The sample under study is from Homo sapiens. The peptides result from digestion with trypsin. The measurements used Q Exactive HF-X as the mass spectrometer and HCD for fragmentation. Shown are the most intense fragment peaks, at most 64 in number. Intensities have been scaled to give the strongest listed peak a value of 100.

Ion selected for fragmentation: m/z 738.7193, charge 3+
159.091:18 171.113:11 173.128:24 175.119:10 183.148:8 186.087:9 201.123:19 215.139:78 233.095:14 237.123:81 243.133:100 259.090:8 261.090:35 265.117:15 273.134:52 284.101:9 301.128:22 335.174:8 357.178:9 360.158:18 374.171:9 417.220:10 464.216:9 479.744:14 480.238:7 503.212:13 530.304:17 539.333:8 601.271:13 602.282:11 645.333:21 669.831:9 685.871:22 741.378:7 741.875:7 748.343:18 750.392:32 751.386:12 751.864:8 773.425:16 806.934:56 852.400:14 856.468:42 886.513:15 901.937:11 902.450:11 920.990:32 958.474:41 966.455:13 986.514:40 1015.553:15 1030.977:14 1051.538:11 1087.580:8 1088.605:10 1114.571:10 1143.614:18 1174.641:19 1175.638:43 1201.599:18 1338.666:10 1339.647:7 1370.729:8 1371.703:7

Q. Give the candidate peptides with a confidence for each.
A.
1. LEMEVLENLQELKDLNQR (99%)

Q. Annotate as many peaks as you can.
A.
mz,ion
243.133,b2
215.139,a2
806.934,y13++
856.468,y14++
986.514,y16++
261.090,int EM
920.990,y15++
750.392,y12++
685.871,y11++
645.333,y5
360.158,int MEV
1143.614,y9
530.304,y4
773.425,y6
1015.553,y8
886.513,y7
233.095,int EM-CO
503.212,b4
602.282,b5
175.119,y1
417.220,y3
374.171,b3
357.178,int LEN
1370.729,y11
741.875,y12-NH3++
741.378,y12-H2O++
Probably mixed in: TYQGLESLEEVCVYHSGVPIFHEGMK, 4+, precursor 738.85. Ions: b2 265.117, y3 335.174, y4 464.216, y5 601.271, y6 748.343, y8 958.474, y10 1114.571, y11 1201.599, y12 1338.666